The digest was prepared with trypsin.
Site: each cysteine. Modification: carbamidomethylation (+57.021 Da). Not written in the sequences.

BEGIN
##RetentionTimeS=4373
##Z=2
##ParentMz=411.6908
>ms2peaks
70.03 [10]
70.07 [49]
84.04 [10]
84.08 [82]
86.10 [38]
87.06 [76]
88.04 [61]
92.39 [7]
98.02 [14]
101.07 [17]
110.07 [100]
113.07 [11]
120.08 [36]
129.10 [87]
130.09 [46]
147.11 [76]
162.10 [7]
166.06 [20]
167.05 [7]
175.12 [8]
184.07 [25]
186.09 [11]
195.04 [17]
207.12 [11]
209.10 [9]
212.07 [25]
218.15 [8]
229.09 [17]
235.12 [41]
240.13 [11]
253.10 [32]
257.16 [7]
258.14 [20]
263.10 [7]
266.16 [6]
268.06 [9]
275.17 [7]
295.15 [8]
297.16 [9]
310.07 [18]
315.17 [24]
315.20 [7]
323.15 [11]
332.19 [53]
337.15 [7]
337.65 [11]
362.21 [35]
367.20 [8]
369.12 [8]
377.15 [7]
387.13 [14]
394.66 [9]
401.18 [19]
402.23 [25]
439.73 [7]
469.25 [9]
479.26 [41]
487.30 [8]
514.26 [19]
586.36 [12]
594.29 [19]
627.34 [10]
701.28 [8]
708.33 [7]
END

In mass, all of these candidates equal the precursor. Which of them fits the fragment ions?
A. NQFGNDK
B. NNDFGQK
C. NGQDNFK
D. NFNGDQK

Best fit: B
Matched b and y ions stand at 2 for A, 8 for B, 2 for C and 3 for D.

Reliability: 0.99
Fragment assignments: 147.11 (y1), 275.17 (y2), 332.19 (y3), 479.26 (y4), 240.13 (y4++), 594.29 (y5), 708.33 (y6), 229.09 (b2), 129.10 (y1-H2O), 130.09 (y1-NH3), 257.16 (y2-H2O), 258.14 (y2-NH3), 315.17 (y3-NH3), 212.07 (b2-NH3), 87.06 (a1), 377.15 (int. NDF), 84.04 (Imm-Q-NH3), 84.08 (Imm-K-NH3), 88.04 (Imm-D), 101.07 (Imm-Q), 120.08 (Imm-F)